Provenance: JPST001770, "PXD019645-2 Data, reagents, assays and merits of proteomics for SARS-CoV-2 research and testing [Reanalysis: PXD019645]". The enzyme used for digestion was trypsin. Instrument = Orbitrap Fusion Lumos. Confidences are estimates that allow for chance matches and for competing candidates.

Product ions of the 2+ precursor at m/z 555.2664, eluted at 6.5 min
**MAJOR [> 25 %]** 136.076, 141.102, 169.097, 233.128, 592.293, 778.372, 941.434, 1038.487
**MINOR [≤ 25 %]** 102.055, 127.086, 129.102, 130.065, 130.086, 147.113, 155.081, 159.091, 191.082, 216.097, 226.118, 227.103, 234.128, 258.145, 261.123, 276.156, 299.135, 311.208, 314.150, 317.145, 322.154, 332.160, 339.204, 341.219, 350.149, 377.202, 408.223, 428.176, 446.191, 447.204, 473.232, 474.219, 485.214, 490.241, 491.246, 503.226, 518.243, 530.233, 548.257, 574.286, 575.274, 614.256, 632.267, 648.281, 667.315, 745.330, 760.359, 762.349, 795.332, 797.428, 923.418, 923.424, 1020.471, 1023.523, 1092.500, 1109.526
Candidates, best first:
1) APYWTNTEK 99%
Modified residues: none
Theoretical neutral mass: 1108.5189 Da
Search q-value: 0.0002
Neutral mass: 1108.518 Da
Stretches of unproven order: none
Interpreted peaks: 778.372 is y6, 941.434 is y7, 1038.487 is y8, 592.293 is y5, 141.102 is a2, 233.128 is internal-PY-CO, 169.097 is b2, 136.076 is immonium Y, 261.123 is internal-PY, 491.246 is y4, 760.359 is y6-H2O, 147.113 is y1, 377.202 is y3, 1109.526 is prec, 332.160 is b3, 322.154 is internal-YW-CO, 129.102 is y1-H2O, 130.086 is y1-NH3, 1020.471 is y8-H2O, 447.204 is internal-PYW, 159.091 is immonium W, 350.149 is internal-YW, 276.156 is y2, 574.286 is y5-H2O, 216.097 is internal-TN, 258.145 is y2-H2O, 503.226 is internal-WTNT, 490.241 is a4, 474.219 is y4-NH3, 518.243 is b4, 317.145 is internal-TNT, 473.232 is y4-H2O, 923.424 is y7-H2O, 446.191 is internal-TNTE, 102.055 is immonium E, 299.135 is internal-TNT-H2O, 314.150 is b3-H2O